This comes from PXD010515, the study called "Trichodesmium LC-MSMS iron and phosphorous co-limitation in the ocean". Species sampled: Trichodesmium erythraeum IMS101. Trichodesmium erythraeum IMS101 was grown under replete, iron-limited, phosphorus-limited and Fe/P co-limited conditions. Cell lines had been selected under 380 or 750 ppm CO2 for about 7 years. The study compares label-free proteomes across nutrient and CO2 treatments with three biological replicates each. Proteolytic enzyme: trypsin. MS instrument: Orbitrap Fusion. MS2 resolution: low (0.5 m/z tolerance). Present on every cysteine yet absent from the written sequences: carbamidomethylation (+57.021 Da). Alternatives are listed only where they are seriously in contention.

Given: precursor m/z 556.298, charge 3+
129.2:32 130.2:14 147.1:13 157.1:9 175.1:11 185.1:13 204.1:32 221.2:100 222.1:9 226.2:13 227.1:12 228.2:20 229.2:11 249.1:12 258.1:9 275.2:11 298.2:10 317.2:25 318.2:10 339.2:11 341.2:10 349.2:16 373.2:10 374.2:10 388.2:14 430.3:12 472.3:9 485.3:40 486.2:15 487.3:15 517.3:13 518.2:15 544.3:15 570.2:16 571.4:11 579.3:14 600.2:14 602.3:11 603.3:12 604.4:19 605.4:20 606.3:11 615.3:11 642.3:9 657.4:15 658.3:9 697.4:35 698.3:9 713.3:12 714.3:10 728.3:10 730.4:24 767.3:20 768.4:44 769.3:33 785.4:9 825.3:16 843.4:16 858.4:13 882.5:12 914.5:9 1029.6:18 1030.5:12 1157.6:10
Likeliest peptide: TFFNKDEQLNILGK (firm, 99%)
PTMs: none | Explained intensity: 33% | Measured neutral mass: 1665.872 Da
Fragment ions: 147.1 (y1), 204.1 (y2), 317.2 (y3), 430.3 (y4), 544.3 (y5), 657.4 (y6), 785.4 (y7), 914.5 (y8), 1029.6 (y9), 1157.6 (y10), 579.3 (y10++), 249.1 (b2), 882.5 (b7), 129.2 (y1-H2O), 221.2 (a2), 658.3 (y6 isotope), 1030.5 (y9 isotope)